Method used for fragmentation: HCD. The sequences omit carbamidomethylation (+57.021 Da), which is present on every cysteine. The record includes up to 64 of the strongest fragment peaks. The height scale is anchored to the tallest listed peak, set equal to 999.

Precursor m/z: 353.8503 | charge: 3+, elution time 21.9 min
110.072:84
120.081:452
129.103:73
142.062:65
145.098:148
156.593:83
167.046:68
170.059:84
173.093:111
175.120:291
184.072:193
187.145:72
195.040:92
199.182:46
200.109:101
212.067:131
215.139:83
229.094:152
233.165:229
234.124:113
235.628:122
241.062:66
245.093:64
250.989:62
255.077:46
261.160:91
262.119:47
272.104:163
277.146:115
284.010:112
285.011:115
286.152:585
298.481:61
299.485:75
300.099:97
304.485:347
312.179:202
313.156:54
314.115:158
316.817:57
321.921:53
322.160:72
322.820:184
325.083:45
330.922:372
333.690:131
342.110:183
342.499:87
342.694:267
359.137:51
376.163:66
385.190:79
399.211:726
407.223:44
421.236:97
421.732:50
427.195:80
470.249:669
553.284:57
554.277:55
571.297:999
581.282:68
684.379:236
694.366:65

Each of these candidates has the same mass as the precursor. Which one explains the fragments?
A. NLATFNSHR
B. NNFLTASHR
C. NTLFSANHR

NNFLTASHR, listed as B. Tally of matched b and y ions: 5 for A, 13 for B and 3 for C.

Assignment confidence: secure, 99%
Marked peaks: 110.07 [Imm-H] | 120.08 [Imm-F] | 145.10 [internal TA-CO] | 156.59 [y2^2] | 173.09 [internal TA] | 175.12 [y1] | 187.15 [internal LT-CO] | 200.11 [y3^2] | 212.07 [b2-NH3] | 215.14 [internal LT] | 229.09 [b2] | 233.17 [internal FL-CO] | 234.12 [internal NF-CO] | 235.63 [y4^2] | 261.16 [internal FL] | 262.12 [internal NF] | 277.15 [y5-H2O^2] | 286.15 [y5^2] | 312.18 [y2] | 333.69 [y6-H2O^2] | 342.69 [y6^2] | 359.14 [b3-NH3] | 376.16 [b3] | 399.21 [y3] | 407.22 [y7-H2O^2] | 470.25 [y4] | 553.28 [y5-H2O] | 571.30 [y5] | 684.38 [y6]